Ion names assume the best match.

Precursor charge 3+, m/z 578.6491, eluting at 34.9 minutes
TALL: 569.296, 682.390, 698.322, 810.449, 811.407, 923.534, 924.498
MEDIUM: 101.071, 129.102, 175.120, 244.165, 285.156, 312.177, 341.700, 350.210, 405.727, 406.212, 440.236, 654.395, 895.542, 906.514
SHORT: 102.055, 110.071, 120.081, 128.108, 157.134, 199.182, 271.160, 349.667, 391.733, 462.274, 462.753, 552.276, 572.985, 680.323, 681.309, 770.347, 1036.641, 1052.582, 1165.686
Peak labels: y5 = 698.32, y6 = 811.41, b6 = 810.45, b4 = 569.30, b5 = 682.39, y7 = 924.50, b7 = 923.53, b6(2+) = 405.73, immonium Q = 101.07, b4(2+) = 285.16, a7 = 895.54, y3 = 440.24, y1 = 175.12, a5 = 654.40, y2 = 312.18, b7-NH3 = 906.51, b5(2+) = 341.70, y6(2+) = 406.21, immonium E = 102.06, immonium H = 110.07, y5-H2O = 680.32, y5(2+) = 349.67, y7(2+) = 462.75, b7(2+) = 462.27, b4-NH3 = 552.28, a1 = 128.11
Matches:
- [Acetyl]-LREQLQLLEEQHR | 99%
Modifications: acetylation on the N-terminus
Theoretical neutral mass: 1732.9220 Da
Backbone bonds with an ion: 8 of 12
Taxon: Homo sapiens
Measured neutral mass: 1732.925 Da
Order not shown by the fragments: L1-Q4

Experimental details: Organism(s): Homo sapiens. enzyme=trypsin. Fragmentation mode: HCD.